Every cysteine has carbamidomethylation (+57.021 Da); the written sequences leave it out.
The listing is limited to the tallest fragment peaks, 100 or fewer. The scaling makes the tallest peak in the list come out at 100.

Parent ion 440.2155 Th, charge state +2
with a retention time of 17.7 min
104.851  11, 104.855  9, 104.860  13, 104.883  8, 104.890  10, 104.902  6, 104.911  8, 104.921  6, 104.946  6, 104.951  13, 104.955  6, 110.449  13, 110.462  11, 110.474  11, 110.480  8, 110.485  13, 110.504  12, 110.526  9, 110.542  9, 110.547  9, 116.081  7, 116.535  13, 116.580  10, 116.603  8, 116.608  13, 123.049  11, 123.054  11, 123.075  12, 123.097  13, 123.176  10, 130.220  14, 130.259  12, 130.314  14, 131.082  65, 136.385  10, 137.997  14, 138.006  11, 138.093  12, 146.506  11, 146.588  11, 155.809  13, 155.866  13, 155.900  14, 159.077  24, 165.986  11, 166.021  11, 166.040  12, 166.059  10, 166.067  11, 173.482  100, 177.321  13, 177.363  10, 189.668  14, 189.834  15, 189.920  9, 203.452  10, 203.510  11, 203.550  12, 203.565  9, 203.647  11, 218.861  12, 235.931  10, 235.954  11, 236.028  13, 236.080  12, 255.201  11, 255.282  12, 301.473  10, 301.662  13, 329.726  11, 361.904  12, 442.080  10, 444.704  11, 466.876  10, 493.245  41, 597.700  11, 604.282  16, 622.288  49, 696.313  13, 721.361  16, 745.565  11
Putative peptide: SAVEGASMK, 0.90
Chemical formula: C35H62N10O14S
Calculated monoisotopic mass: 878.4168 Da
Precursor mass error: -0.4 ppm
Backbone bonds with an ion: 3 of 8
Protein: inorganic diphosphatase (ppaC, Q72BJ9)
Organism: Nitratidesulfovibrio vulgaris
Stretches of unproven order: S1-A2, G5-K9
Annotation:
ion	m/z
a2	131.08
b2	159.08
y5	493.25
y6-H2O	604.28
y6	622.29
y7	721.36

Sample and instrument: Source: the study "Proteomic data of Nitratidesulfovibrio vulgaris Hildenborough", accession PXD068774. Species sampled: Nitratidesulfovibrio vulgaris str. Hildenborough. Experimental condition: strain: Hildenborough DSM 644; material: whole cell pellet; treatment: no sulfamethoxazole; dose: 0 µM; medium: hydrogen, acetate, sulfate; time: day 31, late stationary phase; extract: tryptic digest of crude extract. Proteins were subjected to digestion with trypsin. Spectra from Orbitrap Fusion, fragmentation method HCD.